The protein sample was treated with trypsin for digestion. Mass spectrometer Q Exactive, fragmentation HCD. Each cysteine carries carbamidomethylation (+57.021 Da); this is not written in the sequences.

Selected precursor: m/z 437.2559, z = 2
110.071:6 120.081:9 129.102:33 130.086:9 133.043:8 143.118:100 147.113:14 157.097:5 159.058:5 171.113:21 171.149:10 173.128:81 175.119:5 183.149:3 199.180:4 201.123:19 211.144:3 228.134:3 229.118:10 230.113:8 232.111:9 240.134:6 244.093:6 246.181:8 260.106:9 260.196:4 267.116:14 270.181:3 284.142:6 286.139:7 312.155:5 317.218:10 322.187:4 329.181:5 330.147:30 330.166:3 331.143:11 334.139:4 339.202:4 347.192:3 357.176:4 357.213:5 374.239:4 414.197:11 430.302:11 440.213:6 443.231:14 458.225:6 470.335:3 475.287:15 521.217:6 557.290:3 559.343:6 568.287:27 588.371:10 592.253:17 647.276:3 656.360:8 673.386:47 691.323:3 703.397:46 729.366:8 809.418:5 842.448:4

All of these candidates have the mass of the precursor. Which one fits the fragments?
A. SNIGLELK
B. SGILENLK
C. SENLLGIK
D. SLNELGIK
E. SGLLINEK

Answer: D
Matching the b and y ions to the spectrum gives 3 for A, 3 for B, 5 for C, 8 for D and 1 for E.

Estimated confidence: secure
Ions assigned:
- 173.128: a2
- 673.386: y6
- 129.102: y1-H2O
- 201.123: b2
- 147.113: y1
- 430.302: y4
- 414.197: internal-NELG
- 317.218: y3
- 130.086: y1-NH3
- 656.360: y6-NH3
- 559.343: y5
- 260.196: y2
- 357.176: internal-LNE
- 557.290: b5